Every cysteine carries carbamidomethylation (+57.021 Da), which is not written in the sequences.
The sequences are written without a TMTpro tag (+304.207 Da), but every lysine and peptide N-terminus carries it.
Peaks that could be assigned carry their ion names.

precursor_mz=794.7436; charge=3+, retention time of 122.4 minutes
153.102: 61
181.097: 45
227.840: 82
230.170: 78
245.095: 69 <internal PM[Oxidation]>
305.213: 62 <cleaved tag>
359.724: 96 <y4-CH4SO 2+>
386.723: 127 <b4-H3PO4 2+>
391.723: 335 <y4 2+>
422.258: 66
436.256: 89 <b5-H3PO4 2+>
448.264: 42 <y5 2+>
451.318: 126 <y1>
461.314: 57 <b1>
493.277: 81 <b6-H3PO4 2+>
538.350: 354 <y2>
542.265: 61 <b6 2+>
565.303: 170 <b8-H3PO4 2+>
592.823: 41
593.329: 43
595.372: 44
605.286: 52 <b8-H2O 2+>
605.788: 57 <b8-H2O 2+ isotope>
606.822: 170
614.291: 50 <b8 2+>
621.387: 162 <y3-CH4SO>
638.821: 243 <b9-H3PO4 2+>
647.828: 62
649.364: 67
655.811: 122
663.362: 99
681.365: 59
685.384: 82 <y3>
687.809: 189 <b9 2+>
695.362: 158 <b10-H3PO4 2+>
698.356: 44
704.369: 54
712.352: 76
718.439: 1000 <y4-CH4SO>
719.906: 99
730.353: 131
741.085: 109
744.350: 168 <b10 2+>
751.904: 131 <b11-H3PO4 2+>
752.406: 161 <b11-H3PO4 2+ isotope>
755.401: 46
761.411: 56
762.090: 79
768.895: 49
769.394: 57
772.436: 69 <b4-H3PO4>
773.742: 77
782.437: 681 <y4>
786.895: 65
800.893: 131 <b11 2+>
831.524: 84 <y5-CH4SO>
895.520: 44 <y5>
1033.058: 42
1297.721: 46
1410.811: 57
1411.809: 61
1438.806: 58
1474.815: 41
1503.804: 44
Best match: RQNS[Phospho]VNSGM[Oxidation]LLPM[Oxidation]SK (0.99)
Monoisotopic mass: 2381.2093 Da | Precursor mass error: -0.2 ppm | Matched intensity: 69% | Bond coverage: 9 of 14 | Protein match: PH domain leucine-rich repeat-containing protein phosphatase 2 (PHLPP2, Q6ZVD8) | Precursor neutral mass: 2381.209 Da

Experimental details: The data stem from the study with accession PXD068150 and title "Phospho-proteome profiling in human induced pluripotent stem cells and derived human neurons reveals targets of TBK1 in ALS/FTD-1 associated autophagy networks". Species of origin: Homo sapiens. The sample: method: TMTpro 18-plex, Orbitrap HCD MS2. The digest was prepared with trypsin. Fragmentation technique: HCD.